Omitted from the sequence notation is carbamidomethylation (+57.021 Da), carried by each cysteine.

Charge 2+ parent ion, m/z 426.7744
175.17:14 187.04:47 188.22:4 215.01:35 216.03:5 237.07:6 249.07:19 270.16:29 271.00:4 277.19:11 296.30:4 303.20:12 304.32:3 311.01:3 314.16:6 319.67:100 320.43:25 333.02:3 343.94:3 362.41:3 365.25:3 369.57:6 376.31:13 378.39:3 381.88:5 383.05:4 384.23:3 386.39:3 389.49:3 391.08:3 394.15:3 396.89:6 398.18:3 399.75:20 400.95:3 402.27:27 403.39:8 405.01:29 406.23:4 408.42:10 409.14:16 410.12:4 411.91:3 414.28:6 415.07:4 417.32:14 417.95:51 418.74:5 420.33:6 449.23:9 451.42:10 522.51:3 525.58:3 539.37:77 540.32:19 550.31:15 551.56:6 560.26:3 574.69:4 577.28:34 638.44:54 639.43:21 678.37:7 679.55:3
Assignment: TLVHVKR - confident
PTMs: none | Theoretical neutral mass: 851.5341 Da | Matched intensity: 63% | Backbone bonds with an ion: 6 of 6 | Source protein: Bifunctional glutamate/proline--tRNA ligase (Eprs1, Q8CGC7) | Location: 143-149 | Observed mass: 851.534 Da
Fragment assignments: 319.67 is y5^2+; 539.37 is y4; 638.44 is y5; 417.95 is parent-H2O^2+; 187.04 is a2; 215.01 is b2; 270.16 is y4^2+; 402.27 is y3; 639.43 is y5 13C; 540.32 is y4 13C; 550.31 is b5; 175.17 is y1; 376.31 is y6^2+; 303.20 is y2; 451.42 is b4; 403.39 is y3 13C; 678.37 is b6; 314.16 is b3; 296.30 is b3-H2O; 679.55 is b6 13C

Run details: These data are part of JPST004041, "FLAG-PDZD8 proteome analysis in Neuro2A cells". Sample species: Mus musculus. The proteins underwent trypsin digestion. Source instrument: LTQ Orbitrap. Fragments were measured at unit resolution, so match them within 0.5 m/z.